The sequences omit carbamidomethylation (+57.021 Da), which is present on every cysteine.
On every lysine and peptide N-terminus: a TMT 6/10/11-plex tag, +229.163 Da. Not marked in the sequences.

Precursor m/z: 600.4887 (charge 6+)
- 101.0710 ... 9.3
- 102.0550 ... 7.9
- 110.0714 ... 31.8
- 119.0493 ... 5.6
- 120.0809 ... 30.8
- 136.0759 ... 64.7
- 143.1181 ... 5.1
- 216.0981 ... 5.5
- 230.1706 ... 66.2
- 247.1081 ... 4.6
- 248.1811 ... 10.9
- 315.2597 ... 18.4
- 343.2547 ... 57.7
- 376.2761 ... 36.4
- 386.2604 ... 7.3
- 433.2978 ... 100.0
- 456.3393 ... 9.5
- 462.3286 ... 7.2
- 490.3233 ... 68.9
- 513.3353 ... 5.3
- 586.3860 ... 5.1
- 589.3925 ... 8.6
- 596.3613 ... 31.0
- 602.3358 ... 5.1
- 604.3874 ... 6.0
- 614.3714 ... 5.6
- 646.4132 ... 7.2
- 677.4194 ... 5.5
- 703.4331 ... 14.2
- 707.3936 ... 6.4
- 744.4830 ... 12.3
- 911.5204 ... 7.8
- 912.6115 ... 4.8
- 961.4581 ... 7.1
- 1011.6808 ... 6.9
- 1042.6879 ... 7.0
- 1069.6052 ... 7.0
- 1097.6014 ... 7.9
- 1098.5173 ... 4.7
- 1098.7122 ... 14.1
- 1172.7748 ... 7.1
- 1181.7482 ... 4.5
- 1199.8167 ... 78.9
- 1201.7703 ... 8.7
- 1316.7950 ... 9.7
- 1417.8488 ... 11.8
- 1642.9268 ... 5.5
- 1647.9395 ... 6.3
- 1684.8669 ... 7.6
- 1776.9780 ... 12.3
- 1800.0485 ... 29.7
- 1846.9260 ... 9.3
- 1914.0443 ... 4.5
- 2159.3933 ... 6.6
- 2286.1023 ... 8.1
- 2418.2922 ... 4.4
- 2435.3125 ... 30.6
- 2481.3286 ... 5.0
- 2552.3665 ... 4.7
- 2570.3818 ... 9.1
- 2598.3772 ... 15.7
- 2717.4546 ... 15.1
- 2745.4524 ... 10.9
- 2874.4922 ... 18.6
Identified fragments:
376.2761 y1 +K
433.2978 y2 +G
596.3613 y3 +Y
1684.8669 y11
343.2547 b1 +I
490.3233 b2 +F
589.3925 b3 +V
646.4132 b4 +G
703.4331 b5 +G
1417.8488 b9
1647.9395 b11 +TE
1776.9780 b12 +E
1914.0443 b13 +H
2435.3125 b17
2598.3772 b18 +Y
2745.4524 b19 +F
2874.4922 b20 +E
707.3936 y4-NH3
2418.2922 b17-NH3
315.2597 a1
462.3286 a2
2570.3818 a18
2717.4546 a19
602.3358 int. KED
101.0710 immonium Q
102.0550 immonium E
110.0714 immonium H
120.0809 immonium F
136.0759 immonium Y
230.1706 cleaved tag
Ranking:
1. IFVGGIKEDTEEHHLRDYFEQYGK (prob. 0.99)
Elemental formula: C156[13C]12H252N37[15N]3O47
Calculated mass: 3596.8872 Da
Mass error: +0.4 ppm
Bonds covered: 16 of 23
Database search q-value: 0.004
Observed mass: 3596.889 Da

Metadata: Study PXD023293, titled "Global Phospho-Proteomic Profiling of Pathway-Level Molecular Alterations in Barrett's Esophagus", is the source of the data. Species: Homo sapiens. Sample details: material: esophageal biopsy; multiplexed: Barrett's esophagus, paired adjacent normal and non-Barrett's control biopsies. The protein sample was treated with trypsin for digestion. Measurements were performed with Q Exactive HF-X as the instrument. The peak lists were processed by MaxQuant, which moves fragments of known charge to their 1+ m/z.